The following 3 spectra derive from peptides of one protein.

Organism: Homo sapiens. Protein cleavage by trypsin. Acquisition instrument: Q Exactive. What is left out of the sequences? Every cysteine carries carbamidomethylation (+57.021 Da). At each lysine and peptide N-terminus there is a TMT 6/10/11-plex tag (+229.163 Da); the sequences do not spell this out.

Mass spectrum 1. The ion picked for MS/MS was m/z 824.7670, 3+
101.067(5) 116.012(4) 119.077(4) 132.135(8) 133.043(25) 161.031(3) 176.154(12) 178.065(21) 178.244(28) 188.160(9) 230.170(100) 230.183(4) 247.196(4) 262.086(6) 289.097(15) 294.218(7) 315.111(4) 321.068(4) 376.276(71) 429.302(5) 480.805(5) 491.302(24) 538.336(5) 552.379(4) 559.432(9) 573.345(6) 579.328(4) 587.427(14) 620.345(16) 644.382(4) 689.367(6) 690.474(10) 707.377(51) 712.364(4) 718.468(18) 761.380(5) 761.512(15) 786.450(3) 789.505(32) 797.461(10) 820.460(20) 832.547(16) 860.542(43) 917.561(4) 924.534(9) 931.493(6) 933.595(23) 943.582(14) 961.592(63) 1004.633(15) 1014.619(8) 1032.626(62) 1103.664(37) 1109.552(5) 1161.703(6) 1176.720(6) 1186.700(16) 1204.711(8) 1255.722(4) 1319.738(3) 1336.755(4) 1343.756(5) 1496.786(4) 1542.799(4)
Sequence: KMAATAATCCQLSEDK, high, 99%
Peak identities: y1+ 376.276 | y2+ 491.302 | y3+ 620.345 | y4+ 707.377 | y5+ 820.460 | b1+ 587.427 | b1++ 294.218 | b2+ 718.468 | b3+ 789.505 | b4+ 860.542 | b5+ 961.592 | b6+ 1032.626 | b7+ 1103.664 | b8+ 1204.711 | y4-H2O+ 689.367 | y6-NH3+ 931.493 | b5-H2O+ 943.582 | b6-H2O+ 1014.619 | b8-H2O+ 1186.700 | a1+ 559.432 | a2+ 690.474 | a3+ 761.512 | a4+ 832.547 | a5+ 933.595 | a6+ 1004.633 | a8+ 1176.720 | internal TC 262.086 | internal CQ 289.097 | internal CC 321.068 | immonium C(cam) 133.043 | intact tag 230.170

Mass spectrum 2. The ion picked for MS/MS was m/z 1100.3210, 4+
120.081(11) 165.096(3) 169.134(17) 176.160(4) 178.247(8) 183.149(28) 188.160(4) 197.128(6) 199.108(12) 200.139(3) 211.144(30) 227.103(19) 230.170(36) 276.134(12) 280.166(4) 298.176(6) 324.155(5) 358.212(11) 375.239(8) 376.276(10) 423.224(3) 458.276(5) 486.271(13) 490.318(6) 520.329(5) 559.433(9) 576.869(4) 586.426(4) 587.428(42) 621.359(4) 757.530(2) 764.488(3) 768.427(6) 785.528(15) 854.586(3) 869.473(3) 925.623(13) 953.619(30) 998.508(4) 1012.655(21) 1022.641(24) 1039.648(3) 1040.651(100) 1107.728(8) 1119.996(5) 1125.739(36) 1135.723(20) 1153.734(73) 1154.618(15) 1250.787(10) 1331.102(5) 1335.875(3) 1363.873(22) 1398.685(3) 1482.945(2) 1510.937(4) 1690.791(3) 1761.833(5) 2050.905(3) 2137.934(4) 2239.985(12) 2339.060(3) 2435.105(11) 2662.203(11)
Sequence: KPTPASIPLFQVPEPVTSCEAYEEDRETFMNK, high, 99%
Peak identities: y1+ 376.276 | y2+ 490.318 | y3+ 621.359 | y4+ 768.427 | y5+ 869.473 | y6+ 998.508 | y7+ 1154.618 | y9+ 1398.685 | y11+ 1690.791 | y12+ 1761.833 | y14+ 2050.905 | y15+ 2137.934 | y16++ 1119.996 | y18+ 2435.105 | y20++ 1331.102 | b1+ 587.428 | b3+ 785.528 | b5+ 953.619 | b6+ 1040.651 | b7+ 1153.734 | b8+ 1250.787 | b9+ 1363.873 | b10+ 1510.937 | b6-H2O+ 1022.641 | b7-H2O+ 1135.723 | a1+ 559.433 | a3+ 757.530 | a5+ 925.623 | a6+ 1012.655 | a7+ 1125.739 | a9+ 1335.875 | a10+ 1482.945 | internal VP-CO 169.134 | internal IP-CO 183.149 | internal VP 197.128 | internal PT 199.108 | internal IP 211.144 | internal PE 227.103 | internal FQ 276.134 | internal SIP-H2O 280.166 | internal SIP 298.176 | internal PEP 324.155 | internal PLF 358.212 | internal VPEP 423.224 | internal PLFQ 486.271 | immonium F 120.081 | intact tag 230.170

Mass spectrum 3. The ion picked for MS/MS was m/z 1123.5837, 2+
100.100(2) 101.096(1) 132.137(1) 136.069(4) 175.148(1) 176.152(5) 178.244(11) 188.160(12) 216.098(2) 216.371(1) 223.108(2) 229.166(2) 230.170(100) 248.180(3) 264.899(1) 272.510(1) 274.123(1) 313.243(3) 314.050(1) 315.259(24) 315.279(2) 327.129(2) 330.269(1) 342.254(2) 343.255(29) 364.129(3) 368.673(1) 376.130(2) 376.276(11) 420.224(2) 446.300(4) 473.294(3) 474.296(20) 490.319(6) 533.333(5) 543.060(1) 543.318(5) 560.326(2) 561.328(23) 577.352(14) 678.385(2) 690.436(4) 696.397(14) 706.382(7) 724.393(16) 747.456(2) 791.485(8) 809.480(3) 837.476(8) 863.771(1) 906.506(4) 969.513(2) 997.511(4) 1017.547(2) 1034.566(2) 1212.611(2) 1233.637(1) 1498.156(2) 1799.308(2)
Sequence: IMSYICSQQDTLSNK, high, 99%
Peak identities: y1+ 376.276 | y2+ 490.319 | y3+ 577.352 | y4+ 690.436 | y5+ 791.485 | y6+ 906.506 | y7+ 1034.566 | b1+ 343.255 | b2+ 474.296 | b3+ 561.328 | b4+ 724.393 | b5+ 837.476 | b6+ 997.511 | y2-NH3+ 473.294 | y3-NH3+ 560.326 | y7-NH3+ 1017.547 | b3-H2O+ 543.318 | b4-H2O+ 706.382 | a1+ 315.259 | a2+ 446.300 | a3+ 533.333 | a4+ 696.397 | a5+ 809.480 | a6+ 969.513 | internal SQ 216.098 | internal IC 274.123 | internal CSQ 376.130 | intact tag 230.170

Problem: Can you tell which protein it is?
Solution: Alpha-fetoprotein (AFP, P02771).

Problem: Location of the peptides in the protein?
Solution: KPTPASIPLFQVPEPVTSCEAYEEDRETFMNK (130-161), IMSYICSQQDTLSNK (284-298), KMAATAATCCQLSEDK (453-468).

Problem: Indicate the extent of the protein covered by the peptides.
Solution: Covered residues: 63/609 (10%).